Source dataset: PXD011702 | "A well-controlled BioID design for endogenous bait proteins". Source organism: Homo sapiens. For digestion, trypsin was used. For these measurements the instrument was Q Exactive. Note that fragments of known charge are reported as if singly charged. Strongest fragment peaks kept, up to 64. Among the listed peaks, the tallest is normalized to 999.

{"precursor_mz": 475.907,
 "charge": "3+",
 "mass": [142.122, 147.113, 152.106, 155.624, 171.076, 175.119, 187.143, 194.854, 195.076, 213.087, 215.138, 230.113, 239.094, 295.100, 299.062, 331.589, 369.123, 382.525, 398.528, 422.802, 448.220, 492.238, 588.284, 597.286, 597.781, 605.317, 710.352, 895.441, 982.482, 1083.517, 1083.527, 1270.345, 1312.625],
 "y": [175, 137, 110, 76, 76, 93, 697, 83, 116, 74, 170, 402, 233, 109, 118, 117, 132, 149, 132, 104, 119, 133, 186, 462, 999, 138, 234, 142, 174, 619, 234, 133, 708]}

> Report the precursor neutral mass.
1424.699 Da, calculated as (m/z − 1.00728) × 3.

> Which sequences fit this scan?
LTQTSGQSTHTHK 0.99

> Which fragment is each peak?
597.781 -> y11-17^2+, 1312.625 -> y12, 187.143 -> a2, 1083.517 -> y10, 597.286 -> y11-18^2+, 230.113 -> int. TQ, 710.352 -> y6, 982.482 -> y9, 215.138 -> b2, 895.441 -> y8, 605.317 -> y5-18, 147.113 -> y1, 448.220 -> y8^2+

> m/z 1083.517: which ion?
The identity of the m/z 1083.517 peak is y10: the last 10 residues (TSGQSTHTHK), charge 1+.

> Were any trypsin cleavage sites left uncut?
Zero.

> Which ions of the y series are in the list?
y1, y6, y8, y9, y10 and y12.

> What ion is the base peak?
At m/z 597.781 the ion is y11-17^2+, which denotes the last 11 residues (QTSGQSTHTHK), charge 2+ after loss of ammonia.